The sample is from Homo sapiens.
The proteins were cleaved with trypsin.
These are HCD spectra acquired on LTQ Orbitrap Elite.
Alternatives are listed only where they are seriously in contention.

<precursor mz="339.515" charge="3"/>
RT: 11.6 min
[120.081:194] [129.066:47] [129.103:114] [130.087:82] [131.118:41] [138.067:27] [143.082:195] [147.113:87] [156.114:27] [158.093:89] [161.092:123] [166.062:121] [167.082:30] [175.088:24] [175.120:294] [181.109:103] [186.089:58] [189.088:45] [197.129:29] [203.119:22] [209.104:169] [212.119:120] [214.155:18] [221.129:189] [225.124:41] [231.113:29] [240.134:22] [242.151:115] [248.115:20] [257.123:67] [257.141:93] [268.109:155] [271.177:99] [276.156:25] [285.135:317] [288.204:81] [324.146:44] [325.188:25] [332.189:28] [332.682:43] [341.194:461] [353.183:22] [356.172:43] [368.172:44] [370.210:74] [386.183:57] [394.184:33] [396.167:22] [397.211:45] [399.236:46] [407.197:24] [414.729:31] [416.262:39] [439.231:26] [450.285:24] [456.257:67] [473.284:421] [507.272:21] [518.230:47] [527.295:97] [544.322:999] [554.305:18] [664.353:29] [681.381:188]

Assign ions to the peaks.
{"175.120": "y1 +R", "288.204": "y2 +L", "416.262": "y3 +Q", "473.284": "y4 +G", "544.322": "y5 +A", "681.381": "y6 +H", "341.194": "y6(2+)", "414.729": "y7(2+) +F", "189.088": "b2 +ST", "158.093": "y1-NH3", "271.177": "y2-NH3", "399.236": "y3-NH3", "456.257": "y4-NH3", "527.295": "y5-NH3", "664.353": "y6-NH3", "332.682": "y6-NH3(2+)", "161.092": "a2", "129.066": "int. AG", "181.109": "int. HA-CO", "186.089": "int. GQ", "209.104": "int. HA", "214.155": "int. QL-CO", "242.151": "int. QL", "257.123": "int. AGQ", "257.141": "int. FH-CO", "285.135": "int. FH", "356.172": "int. FHA", "368.172": "int. TFH-H2O", "370.210": "int. AGQL", "386.183": "int. TFH", "394.184": "int. HAGQ", "120.081": "imm(F)"}

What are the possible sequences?
STFHAGQLR 99%

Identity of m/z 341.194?
The peak at m/z 341.194 is y6(2+): the last 6 residues (HAGQLR), charge 2+.

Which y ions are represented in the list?
y1, y2, y3, y4, y5, y6 and y7.

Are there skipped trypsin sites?
No missed sites.

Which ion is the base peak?
Ion y5 is the peak at m/z 544.322: the last 5 residues (AGQLR), charge 1+.